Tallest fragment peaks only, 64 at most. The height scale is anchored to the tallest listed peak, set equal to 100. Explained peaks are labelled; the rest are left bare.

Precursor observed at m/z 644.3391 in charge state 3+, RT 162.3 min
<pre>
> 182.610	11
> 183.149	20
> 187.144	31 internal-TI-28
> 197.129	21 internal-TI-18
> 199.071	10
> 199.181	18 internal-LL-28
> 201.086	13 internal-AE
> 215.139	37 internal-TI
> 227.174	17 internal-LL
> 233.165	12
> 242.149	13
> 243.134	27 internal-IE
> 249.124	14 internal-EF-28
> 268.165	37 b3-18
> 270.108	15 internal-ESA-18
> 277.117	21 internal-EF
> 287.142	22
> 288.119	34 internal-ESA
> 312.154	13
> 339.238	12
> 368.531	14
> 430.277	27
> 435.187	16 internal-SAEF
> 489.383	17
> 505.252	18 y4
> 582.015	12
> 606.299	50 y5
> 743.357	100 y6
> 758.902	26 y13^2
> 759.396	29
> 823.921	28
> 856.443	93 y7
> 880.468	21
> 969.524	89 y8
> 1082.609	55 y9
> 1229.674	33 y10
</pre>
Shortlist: {"ATIESAEFLLLHTGWSR": "near certain, 99%"}
Calculated monoisotopic mass: 1929.9949 Da | Bonds covered: 8 of 16 | Taxon: Chlorobaculum tepidum | Residues the ladder does not order: A1-E4, S5-E7, G14-R17

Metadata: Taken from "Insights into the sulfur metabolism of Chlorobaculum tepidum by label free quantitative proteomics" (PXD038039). The analysed material came from Chlorobaculum tepidum TLS. Conditions of this sample: material: whole cell lysate; time: 40 hours post incubation. Digestion of the proteins employed trypsin. Fragmentation mode: HCD.